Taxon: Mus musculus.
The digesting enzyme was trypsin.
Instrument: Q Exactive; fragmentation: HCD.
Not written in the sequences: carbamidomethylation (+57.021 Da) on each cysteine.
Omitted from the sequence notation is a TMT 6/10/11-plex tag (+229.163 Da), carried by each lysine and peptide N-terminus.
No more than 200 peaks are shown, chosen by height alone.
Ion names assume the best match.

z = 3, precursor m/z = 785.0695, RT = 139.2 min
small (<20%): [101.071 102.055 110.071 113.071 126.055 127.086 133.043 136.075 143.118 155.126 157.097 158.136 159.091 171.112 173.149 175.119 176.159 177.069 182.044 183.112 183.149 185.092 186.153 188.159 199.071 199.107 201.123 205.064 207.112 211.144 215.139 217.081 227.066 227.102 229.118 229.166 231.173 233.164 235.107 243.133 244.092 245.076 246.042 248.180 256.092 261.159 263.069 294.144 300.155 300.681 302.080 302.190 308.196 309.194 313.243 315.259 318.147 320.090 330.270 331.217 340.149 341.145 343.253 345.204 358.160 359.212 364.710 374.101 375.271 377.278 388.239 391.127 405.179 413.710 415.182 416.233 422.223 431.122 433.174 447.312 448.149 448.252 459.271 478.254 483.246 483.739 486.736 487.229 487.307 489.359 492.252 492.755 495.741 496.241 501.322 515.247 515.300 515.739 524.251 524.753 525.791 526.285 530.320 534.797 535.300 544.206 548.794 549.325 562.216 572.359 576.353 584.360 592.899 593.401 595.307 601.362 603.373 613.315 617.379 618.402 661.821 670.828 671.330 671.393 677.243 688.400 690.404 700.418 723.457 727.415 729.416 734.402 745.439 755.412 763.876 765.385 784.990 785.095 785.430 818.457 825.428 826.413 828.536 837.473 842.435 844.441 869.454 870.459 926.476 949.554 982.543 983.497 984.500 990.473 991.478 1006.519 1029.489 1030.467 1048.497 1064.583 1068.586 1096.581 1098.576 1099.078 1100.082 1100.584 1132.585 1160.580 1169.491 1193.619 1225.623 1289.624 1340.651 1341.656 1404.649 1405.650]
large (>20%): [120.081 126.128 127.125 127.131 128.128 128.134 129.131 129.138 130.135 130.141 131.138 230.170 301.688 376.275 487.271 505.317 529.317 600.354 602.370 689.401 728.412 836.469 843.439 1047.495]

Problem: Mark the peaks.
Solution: 602.37 (y3) | 230.17 (cleaved tag) | 130.14 (tag reporter) | 376.28 (y1) | 127.13 (tag reporter) | 689.40 (y4) | 843.44 (b5) | 131.14 (tag reporter) | 129.14 (tag reporter) | 126.13 (tag reporter) | 128.13 (tag reporter) | 728.41 (b4) | 130.14 (tag reporter) | 127.13 (tag reporter) | 1047.50 (b7) | 129.13 (tag reporter) | 120.08 (imm(F)) | 301.69 (y3(2+)) | 600.35 (b3) | 128.13 (tag reporter) | 836.47 (y5) | 505.32 (y2) | 487.27 (b2) | 990.47 (b6) | 143.12 (GL-28 internal) | 263.07 (DM[Oxidation] internal) | 171.11 (GL internal) | 320.09 (DM[Oxidation]G internal) | 983.50 (b7-64) | 1340.65 (b10-64) | 1404.65 (b10) | 359.21 (b1) | 245.08 (ED internal) | 603.37 (y3 M+1) | 572.36 (a3) | 926.48 (b6-64) | 205.06 (M[Oxidation]G internal) | 227.10 (PE internal) | 690.40 (y4 M+1) | 358.16 (LED internal) | 201.12 (DL-28 internal) | 235.11 (FS internal) | 199.11 (PE-28 internal) | 601.36 (b3 M+1) | 1048.50 (b7 M+1) | 227.07 (ED-18 internal) | 700.42 (a4) | 415.18 (GLED internal) | 244.09 (QD internal) | 844.44 (b5 M+1) | 157.10 (SP-28 internal) | 207.11 (FS-28 internal) | 1064.58 (y7) | 837.47 (y5 M+1) | 729.42 (b4 M+1) | 345.20 (y4(2+)) | 818.46 (y5-18) | 1160.58 (b8) | 101.07 (imm(Q)) | 102.06 (imm(E)) | 1030.47 (b7-17) | 377.28 (y1 M+1) | 1096.58 (b8-64) | 229.12 (DL internal) | 949.55 (y6) | 243.13 (LE internal) | 185.09 (SP internal) | 487.31 (y2-18) | 826.41 (b5-17) | 1193.62 (y8) | 177.07 (M[Oxidation]G-28 internal) | 233.16 (LF-28 internal) | 300.16 (GLE internal) | 825.43 (b5-18) | 318.15 (M[Oxidation]GL internal) | 302.19 (y3(2+) M+1) | 671.39 (y4-18) | 1029.49 (b7-18) | 231.17 (cleaved tag M+1) | 215.14 (LE-28 internal) | 991.48 (b6 M+1) | 1132.59 (a8) | 459.27 (a2) | 433.17 (DM[Oxidation]GL internal) | 391.13 (QDM[Oxidation] internal) | 584.36 (y3-18) | 1225.62 (b9-64) | 331.22 (a1) | 1341.66 (b10-64 M+1) | 340.15 (LED-18 internal) | 1405.65 (b10 M+1) | 1289.62 (b9) | 261.16 (LF internal) | 984.50 (b7-64 M+1) | 448.15 (QDM[Oxidation]G internal) | 217.08 (ED-28 internal)

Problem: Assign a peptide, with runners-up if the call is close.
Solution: EQLQDM[Oxidation]GLEDLFSPEK (0.99)